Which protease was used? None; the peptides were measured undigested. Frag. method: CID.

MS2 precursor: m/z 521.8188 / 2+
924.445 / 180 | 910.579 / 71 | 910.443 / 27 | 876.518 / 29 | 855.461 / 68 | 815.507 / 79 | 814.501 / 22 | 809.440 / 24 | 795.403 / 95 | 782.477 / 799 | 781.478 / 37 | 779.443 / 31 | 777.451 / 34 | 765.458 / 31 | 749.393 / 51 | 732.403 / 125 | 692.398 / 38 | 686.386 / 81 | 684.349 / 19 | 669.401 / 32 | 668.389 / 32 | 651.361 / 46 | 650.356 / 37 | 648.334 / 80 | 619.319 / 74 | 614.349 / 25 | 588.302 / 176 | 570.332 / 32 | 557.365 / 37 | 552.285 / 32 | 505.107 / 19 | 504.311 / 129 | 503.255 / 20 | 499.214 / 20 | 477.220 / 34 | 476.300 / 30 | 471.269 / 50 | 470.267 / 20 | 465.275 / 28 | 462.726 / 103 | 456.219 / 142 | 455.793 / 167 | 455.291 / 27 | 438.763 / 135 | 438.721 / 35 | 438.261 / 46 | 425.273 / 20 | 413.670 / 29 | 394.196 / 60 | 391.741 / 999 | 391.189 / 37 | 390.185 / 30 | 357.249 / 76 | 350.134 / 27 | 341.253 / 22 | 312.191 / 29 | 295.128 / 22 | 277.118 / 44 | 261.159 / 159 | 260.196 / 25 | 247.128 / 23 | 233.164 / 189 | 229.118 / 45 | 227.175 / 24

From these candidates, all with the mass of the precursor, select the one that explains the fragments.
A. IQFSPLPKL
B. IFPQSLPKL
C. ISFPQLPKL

The answer is B, IFPQSLPKL. Matching the b and y ions to the spectrum gives 4 for A, 8 for B and 4 for C.

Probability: 0.98
Peak identities: 233.164 (a2), 260.196 (y2), 261.159 (b2), 357.249 (y3), 391.741 (y7 2+), 465.275 (y8 2+), 557.365 (y5), 686.386 (b6), 782.477 (y7)
Probable second peptide in the scan: DAYKGLFEV, charge 2, m/z 521.27; its peaks: 247.128 (y2), 350.134 (b3), 394.196 (y3), 648.334 (b6), 692.398 (y6), 795.403 (b7), 855.461 (y7), 924.445 (b8)